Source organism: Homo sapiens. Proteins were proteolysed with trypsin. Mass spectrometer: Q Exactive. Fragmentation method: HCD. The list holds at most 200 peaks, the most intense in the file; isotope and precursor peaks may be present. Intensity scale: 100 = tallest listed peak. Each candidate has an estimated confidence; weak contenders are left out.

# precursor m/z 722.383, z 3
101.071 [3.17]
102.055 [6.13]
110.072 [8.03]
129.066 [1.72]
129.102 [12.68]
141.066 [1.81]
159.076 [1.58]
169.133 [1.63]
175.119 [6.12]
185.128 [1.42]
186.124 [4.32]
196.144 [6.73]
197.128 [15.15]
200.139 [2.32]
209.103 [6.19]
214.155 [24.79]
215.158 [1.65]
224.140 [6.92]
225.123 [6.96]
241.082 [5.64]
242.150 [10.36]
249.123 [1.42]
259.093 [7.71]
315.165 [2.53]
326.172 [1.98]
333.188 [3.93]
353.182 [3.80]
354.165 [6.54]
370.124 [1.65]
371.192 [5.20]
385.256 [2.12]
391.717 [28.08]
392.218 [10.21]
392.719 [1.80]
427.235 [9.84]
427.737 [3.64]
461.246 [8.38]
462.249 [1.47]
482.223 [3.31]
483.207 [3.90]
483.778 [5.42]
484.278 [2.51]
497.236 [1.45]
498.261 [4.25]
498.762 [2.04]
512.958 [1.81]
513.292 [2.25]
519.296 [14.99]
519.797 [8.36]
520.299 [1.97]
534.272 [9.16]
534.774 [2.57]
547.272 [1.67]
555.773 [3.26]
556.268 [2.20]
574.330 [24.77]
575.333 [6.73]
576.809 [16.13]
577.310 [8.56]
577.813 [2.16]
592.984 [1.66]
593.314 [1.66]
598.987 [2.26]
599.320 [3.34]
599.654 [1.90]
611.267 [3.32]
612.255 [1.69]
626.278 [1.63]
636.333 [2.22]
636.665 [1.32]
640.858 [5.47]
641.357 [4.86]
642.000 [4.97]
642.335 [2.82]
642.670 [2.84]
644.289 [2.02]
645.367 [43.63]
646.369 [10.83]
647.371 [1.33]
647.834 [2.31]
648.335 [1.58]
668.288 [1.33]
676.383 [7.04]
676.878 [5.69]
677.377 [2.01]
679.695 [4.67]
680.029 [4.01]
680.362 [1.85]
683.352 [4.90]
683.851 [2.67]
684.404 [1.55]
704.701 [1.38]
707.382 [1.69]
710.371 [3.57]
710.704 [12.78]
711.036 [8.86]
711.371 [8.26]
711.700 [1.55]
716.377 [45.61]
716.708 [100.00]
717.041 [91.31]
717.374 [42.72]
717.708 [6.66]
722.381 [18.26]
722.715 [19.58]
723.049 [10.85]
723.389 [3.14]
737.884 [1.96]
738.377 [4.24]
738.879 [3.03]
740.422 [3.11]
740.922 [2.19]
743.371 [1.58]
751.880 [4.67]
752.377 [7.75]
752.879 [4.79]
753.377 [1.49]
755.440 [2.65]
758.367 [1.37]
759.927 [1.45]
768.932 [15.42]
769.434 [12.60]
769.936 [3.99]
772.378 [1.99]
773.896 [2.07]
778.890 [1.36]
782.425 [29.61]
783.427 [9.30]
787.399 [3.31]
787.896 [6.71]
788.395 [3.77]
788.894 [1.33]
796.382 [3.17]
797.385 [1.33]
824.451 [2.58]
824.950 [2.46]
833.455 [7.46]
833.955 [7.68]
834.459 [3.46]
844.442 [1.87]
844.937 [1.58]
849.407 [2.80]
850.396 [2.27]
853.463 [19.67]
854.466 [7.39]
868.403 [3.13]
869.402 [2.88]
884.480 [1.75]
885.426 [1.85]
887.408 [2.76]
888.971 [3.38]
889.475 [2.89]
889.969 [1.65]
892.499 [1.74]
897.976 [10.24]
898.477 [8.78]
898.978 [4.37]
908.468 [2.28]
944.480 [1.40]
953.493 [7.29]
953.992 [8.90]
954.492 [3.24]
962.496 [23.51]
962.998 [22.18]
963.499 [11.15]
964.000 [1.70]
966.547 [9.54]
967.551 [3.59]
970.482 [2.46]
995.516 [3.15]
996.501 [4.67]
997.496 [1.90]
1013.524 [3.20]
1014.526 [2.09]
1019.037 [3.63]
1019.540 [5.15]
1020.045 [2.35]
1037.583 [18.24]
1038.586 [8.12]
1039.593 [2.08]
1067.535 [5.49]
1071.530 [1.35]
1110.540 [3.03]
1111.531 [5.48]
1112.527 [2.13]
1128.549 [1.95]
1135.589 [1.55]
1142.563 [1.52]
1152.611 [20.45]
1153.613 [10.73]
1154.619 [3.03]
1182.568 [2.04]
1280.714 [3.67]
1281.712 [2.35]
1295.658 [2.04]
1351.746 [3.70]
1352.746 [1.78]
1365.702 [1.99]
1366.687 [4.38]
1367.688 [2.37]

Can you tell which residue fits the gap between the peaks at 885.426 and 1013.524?
The gap is 128.098, which matches lysine (K), residue mass 128.095.

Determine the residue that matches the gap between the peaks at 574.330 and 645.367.
With a residue mass of 71.037, alanine (A) matches the gap of 71.037.

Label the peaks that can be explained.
[(175.12, "y1"), (333.19, "y3"), (461.25, "y4"), (574.33, "y5"), (645.37, "y6"), (782.43, "y7"), (391.72, "y7(2+)"), (853.46, "y8"), (427.24, "y8(2+)"), (966.55, "y9"), (483.78, "y9(2+)"), (1037.58, "y10"), (519.30, "y10(2+)"), (1152.61, "y11"), (576.81, "y11(2+)"), (1280.71, "y12"), (640.86, "y12(2+)"), (1351.75, "y13"), (740.42, "y14(2+)"), (768.93, "y15(2+)"), (833.46, "y16(2+)"), (897.98, "y17(2+)"), (598.99, "y17(3+)"), (962.50, "y18(2+)"), (642.00, "y18(3+)"), (1019.04, "y19(2+)"), (679.70, "y19(3+)"), (242.15, "b2"), (371.19, "b3"), (885.43, "b8"), (1013.52, "b9"), (1128.55, "b10"), (1135.59, "y11-17"), (759.93, "y15-18(2+)"), (824.45, "y16-18(2+)"), (888.97, "y17-18(2+)"), (953.49, "y18-18(2+)"), (224.14, "b2-18"), (225.12, "b2-17"), (353.18, "b3-18"), (354.17, "b3-17"), (482.22, "b4-18"), (483.21, "b4-17"), (611.27, "b5-18"), (612.26, "b5-17"), (668.29, "b6-18"), (796.38, "b7-18"), (868.40, "b8-17"), (995.52, "b9-18"), (996.50, "b9-17"), (498.26, "b9-18(2+)"), (1110.54, "b10-18"), (1111.53, "b10-17"), (555.77, "b10-18(2+)"), (556.27, "b10-17(2+)"), (1182.57, "b11-17"), (1295.66, "b12-17"), (647.83, "b12-18(2+)"), (1365.70, "b13-18"), (1366.69, "b13-17"), (683.35, "b13-18(2+)"), (751.88, "b14-18(2+)"), (752.38, "b14-17(2+)"), (787.40, "b15-18(2+)"), (787.90, "b15-17(2+)"), (844.44, "b16-17(2+)"), (908.47, "b17-17(2+)"), (101.07, "a1"), (214.16, "a2"), (716.38, "prec-18(3+)"), (716.71, "prec-17(3+)"), (722.38, "prec(3+)"), (141.07, "internal SA-18"), (159.08, "internal SA"), (185.13, "internal AL"), (186.12, "internal GK"), (200.14, "internal KA"), (209.10, "internal AH"), (241.08, "internal EE-18"), (259.09, "internal EE"), (315.17, "internal EGK"), (385.26, "internal GKAK"), (102.06, "immonium E"), (110.07, "immonium H"), (215.16, "a2 isotope"), (392.22, "y7(2+) isotope"), (392.72, "y7(2+) 2nd isotope"), (427.74, "y8(2+) isotope"), (462.25, "y4 isotope"), (484.28, "y9(2+) isotope"), (498.76, "b9-18(2+) isotope"), (519.80, "y10(2+) isotope"), (520.30, "y10(2+) 2nd isotope"), (575.33, "y5 isotope"), (577.31, "y11(2+) isotope"), (577.81, "y11(2+) 2nd isotope"), (599.32, "y17(3+) isotope"), (599.65, "y17(3+) 2nd isotope"), (641.36, "y12(2+) isotope"), (642.34, "y18(3+) isotope"), (642.67, "y18(3+) 2nd isotope"), (646.37, "y6 isotope"), (647.37, "y6 2nd isotope"), (648.34, "b12-18(2+) isotope"), (680.03, "y19(3+) isotope"), (680.36, "y19(3+) 2nd isotope"), (683.85, "b13-18(2+) isotope"), (717.04, "prec-17(3+) isotope"), (717.37, "prec-17(3+) 2nd isotope"), (717.71, "prec-17(3+) 3rd isotope"), (722.72, "prec(3+) isotope"), (723.05, "prec(3+) 2nd isotope"), (723.39, "prec(3+) 3rd isotope"), (740.92, "y14(2+) isotope"), (752.88, "b14-17(2+) isotope"), (753.38, "b14-17(2+) 2nd isotope"), (769.43, "y15(2+) isotope"), (769.94, "y15(2+) 2nd isotope"), (783.43, "y7 isotope"), (788.40, "b15-17(2+) isotope"), (788.89, "b15-17(2+) 2nd isotope"), (797.39, "b7-18 isotope"), (824.95, "y16-18(2+) isotope"), (833.96, "y16(2+) isotope"), (834.46, "y16(2+) 2nd isotope"), (844.94, "b16-17(2+) isotope"), (854.47, "y8 isotope"), (869.40, "b8-17 isotope"), (889.48, "y17-18(2+) isotope"), (889.97, "y17-18(2+) 2nd isotope"), (898.48, "y17(2+) isotope"), (898.98, "y17(2+) 2nd isotope"), (953.99, "y18-18(2+) isotope"), (954.49, "y18-18(2+) 2nd isotope"), (963.00, "y18(2+) isotope"), (963.50, "y18(2+) 2nd isotope"), (964.00, "y18(2+) 3rd isotope"), (967.55, "y9 isotope"), (997.50, "b9-17 isotope"), (1014.53, "b9 isotope"), (1019.54, "y19(2+) isotope"), (1020.05, "y19(2+) 2nd isotope"), (1038.59, "y10 isotope"), (1039.59, "y10 2nd isotope"), (1112.53, "b10-17 isotope"), (1153.61, "y11 isotope"), (1154.62, "y11 2nd isotope"), (1281.71, "y12 isotope"), (1352.75, "y13 isotope"), (1367.69, "b13-17 isotope")]

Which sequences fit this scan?
  QLEEEGKAKN[Deamidated]ALAHALQSAR 99%